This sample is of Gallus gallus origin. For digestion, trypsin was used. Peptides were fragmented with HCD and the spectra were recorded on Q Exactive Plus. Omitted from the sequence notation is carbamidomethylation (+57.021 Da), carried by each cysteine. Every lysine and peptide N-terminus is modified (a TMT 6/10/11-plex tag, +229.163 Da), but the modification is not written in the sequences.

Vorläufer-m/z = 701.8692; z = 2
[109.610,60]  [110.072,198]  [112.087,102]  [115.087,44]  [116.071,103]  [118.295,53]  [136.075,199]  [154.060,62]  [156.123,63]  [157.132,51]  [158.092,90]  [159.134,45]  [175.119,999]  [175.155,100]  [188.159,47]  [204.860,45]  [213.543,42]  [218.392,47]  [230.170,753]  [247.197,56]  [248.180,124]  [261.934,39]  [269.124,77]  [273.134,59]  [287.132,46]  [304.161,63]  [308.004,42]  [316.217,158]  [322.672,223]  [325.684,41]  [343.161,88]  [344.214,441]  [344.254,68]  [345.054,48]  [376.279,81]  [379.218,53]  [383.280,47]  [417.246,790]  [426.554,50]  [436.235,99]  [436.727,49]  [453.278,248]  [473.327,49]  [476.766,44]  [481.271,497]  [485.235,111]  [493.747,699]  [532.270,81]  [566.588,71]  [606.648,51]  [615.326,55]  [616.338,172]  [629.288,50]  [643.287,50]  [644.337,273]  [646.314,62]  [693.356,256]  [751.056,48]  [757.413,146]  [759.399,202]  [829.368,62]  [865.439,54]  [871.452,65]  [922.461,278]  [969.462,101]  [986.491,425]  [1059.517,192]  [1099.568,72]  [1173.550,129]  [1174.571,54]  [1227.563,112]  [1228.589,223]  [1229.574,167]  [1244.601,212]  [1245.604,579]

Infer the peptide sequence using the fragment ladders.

Since the precursor at m/z 701.8692 has charge 2+, its neutral mass is 1401.724 Da.

The y-ion series, read from the C-terminus, with a start of 19.018 (water plus a proton):
y1 175.119: +156.101 = R
y2 304.161: +129.042 = E
y3 417.246: +113.085 = L/I
y4 532.270: +115.024 = D
y5 646.314: +114.044 = N
y6 759.399: +113.085 = L/I
y7 922.461: +163.062 = Y
y8 1059.517: +137.056 = H
Intact peptide (MH+) less the final y ion: 343.21 = N with the terminal +229.16

The b ions, taken from the N-terminus, build up from a proton (1.007):
b1 344.214: +343.207 = N with the terminal +229.16
b2 481.271: +137.057 = H
b3 644.337: +163.066 = Y
b4 757.413: +113.076 = L/I
b5 871.452: +114.039 = N
b6 986.491: +115.039 = D
b7 1099.568: +113.077 = L/I
Gap from the last b ion to MH+ - H2O: 285.15 = a mass that would fit E + R, or V + W

The peptide that matches is NHYLNDIER, with a calculated mass of 1401.720 Da. The ladders do not distinguish L from I.

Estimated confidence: 99%
Explained peaks: H immonium = 110.072 | R-NH3 immonium = 112.087 | Y immonium = 136.075 | y_1-NH3 = 158.092 | y_1 = 175.119 | intact tag = 230.170 | y_2-NH3 = 287.132 | y_2 = 304.161 | a_1 = 316.217 | LND internal = 343.161 | b_1 = 344.214 | b_4++ = 379.218 | y_3 = 417.246 | b_5++ = 436.235 | a_2 = 453.278 | b_2 = 481.271 | b_6-NH3++ = 485.235 | b_6++ = 493.747 | y_4 = 532.270 | a_3 = 616.338 | y_5-NH3 = 629.288 | b_3 = 644.337 | y_5 = 646.314 | p-NH3++ = 693.356 | b_4 = 757.413 | y_6 = 759.399 | b_5 = 871.452 | y_7 = 922.461 | b_6-NH3 = 969.462 | b_6 = 986.491 | y_8 = 1059.517 | b_7 = 1099.568